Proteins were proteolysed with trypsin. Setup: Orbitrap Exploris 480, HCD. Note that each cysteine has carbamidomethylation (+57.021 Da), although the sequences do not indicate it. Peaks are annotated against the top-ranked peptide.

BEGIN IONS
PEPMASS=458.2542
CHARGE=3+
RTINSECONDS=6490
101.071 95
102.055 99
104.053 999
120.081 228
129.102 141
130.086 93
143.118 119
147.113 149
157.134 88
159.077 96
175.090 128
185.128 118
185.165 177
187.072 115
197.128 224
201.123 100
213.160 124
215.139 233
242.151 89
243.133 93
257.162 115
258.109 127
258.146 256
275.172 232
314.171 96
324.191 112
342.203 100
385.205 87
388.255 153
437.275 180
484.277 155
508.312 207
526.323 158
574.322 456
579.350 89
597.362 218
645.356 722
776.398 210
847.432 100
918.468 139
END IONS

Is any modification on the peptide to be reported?
No modifications to list.

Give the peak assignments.
immonium M 104.053 | y6 645.356 | y5 574.322 | y2-NH3 258.146 | a2 215.139 | y2 275.172 | b6 597.362 | y7 776.398 | b5-H2O 508.312 | b4-H2O 437.275 | IV-CO internal 185.165 | b5 526.323 | y3 388.255 | y1 147.113 | y1-H2O 129.102 | y9 918.468 | ADA internal 258.109 | IV internal 213.160 | LA internal 185.128 | AD internal 187.072 | y2-H2O 257.162 | b3-H2O 324.191 | y8 847.432 | b3 342.203 | a1 102.055 | AD-CO internal 159.077 | immonium Q 101.071 | b2 243.133 | y1-NH3 130.086 | IQ internal 242.151 | b6-H2O 579.350 | LA-CO internal 157.134

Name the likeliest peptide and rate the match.
EIVLAAMADAIQK
Reliability: 99%
Competing matches: none

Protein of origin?
Transcription termination/antitermination protein NusA (nusA, Q1MN37, Rhizobium johnstonii), residues 26 to 38; the same sequence is also encoded elsewhere (other genes: 1).

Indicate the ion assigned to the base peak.
m/z 104.053 represents immonium M, namely the immonium ion of methionine.

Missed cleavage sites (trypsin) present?
No missed cleavages.

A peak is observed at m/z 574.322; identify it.
What appears at m/z 574.322 is y5, namely the last 5 residues (DAIQK), charge 1+.